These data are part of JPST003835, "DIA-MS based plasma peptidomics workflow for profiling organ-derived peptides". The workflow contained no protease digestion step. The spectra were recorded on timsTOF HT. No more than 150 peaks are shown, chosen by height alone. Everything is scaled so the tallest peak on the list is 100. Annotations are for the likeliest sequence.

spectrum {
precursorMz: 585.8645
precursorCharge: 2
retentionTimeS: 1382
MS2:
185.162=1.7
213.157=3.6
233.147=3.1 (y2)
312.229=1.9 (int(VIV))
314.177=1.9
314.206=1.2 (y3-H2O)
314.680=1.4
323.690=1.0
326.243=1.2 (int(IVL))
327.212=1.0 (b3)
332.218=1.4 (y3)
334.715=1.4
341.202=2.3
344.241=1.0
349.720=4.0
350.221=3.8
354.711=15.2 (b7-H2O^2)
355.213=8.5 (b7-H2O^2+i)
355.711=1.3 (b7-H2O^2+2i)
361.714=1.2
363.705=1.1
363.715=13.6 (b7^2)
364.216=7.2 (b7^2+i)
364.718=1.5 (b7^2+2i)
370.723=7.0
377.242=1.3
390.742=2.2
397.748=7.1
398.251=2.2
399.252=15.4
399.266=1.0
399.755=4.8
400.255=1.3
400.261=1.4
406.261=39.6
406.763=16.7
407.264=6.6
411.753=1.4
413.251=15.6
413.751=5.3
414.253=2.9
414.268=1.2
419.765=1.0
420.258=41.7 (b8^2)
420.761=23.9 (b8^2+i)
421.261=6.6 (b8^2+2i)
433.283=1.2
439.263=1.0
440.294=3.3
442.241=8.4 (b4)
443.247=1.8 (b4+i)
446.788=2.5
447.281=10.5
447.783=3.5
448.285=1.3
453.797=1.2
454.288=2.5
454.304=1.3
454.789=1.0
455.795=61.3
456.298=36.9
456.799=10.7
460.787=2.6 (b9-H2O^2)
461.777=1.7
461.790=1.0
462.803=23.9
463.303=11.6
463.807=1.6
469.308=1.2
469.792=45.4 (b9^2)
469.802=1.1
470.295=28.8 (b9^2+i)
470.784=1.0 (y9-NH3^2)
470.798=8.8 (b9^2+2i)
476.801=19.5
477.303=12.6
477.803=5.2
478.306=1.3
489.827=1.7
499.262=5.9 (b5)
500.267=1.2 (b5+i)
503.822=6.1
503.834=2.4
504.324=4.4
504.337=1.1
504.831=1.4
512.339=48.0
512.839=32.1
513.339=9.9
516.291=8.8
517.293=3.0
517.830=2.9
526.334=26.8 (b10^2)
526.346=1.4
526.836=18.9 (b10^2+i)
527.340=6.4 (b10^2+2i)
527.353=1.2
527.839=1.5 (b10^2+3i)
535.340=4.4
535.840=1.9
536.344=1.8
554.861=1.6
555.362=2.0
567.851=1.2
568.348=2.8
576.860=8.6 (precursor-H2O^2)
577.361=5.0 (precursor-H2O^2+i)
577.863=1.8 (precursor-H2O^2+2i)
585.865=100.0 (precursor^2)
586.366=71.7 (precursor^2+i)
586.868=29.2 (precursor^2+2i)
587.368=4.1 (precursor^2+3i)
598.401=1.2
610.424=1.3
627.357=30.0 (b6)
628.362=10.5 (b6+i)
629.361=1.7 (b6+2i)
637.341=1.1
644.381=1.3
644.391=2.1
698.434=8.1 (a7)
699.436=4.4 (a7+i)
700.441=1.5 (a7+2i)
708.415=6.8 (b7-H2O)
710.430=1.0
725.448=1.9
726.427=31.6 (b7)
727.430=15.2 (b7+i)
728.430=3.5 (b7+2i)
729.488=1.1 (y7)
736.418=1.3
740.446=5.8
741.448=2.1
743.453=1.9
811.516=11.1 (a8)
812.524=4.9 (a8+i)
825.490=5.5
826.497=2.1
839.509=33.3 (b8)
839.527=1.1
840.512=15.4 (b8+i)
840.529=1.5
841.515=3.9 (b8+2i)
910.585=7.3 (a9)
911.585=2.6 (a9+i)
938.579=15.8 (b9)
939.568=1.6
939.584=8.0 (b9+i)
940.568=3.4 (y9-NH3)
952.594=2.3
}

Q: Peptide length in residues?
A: 11 amino acid residues.

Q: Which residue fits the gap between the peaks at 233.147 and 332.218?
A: The observed gap, 99.071, agrees with the residue mass of valine (V), 99.068.

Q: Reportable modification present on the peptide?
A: The answer is no.

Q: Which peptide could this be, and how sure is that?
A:
1. GRLDGKVIVLT, 99%